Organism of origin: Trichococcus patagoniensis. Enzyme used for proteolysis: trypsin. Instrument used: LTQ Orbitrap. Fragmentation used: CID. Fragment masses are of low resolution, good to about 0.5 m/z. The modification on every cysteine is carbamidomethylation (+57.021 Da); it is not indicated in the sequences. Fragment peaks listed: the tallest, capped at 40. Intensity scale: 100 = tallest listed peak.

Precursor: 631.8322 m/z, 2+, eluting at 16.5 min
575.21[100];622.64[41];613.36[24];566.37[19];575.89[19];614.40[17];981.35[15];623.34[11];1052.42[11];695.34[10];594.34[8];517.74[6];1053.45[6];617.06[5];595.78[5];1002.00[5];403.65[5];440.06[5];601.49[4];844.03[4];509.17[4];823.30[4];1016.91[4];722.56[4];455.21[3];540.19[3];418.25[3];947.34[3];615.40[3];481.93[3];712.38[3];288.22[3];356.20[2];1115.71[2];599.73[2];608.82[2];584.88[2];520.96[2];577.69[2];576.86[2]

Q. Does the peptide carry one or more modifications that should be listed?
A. Nope.

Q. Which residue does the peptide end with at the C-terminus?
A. That is arginine (R).

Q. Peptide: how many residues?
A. 12 residues.

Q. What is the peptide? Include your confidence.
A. IPAGTQTGTNFR
Match probability: 99%

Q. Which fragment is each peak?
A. 575.21 y(11)++ | 622.64 parent-H2O++ | 566.37 y(11)-H2O++ | 981.35 y(9) | 1052.42 y(10) | 695.34 y(6) | 594.34 y(5) | 1053.45 y(10) iso1 | 440.06 b(5) | 823.30 y(7) | 540.19 a(6) | 418.25 y(3)-H2O

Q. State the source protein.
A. Chaperone protein DnaJ (dnaJ, A0A2T5ILN7), residues 302 to 313.

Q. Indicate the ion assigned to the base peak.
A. It is y(11)++ at m/z 575.21: the last 11 residues (PAGTQTGTNFR), charge 2+.

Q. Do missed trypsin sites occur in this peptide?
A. Count: 0.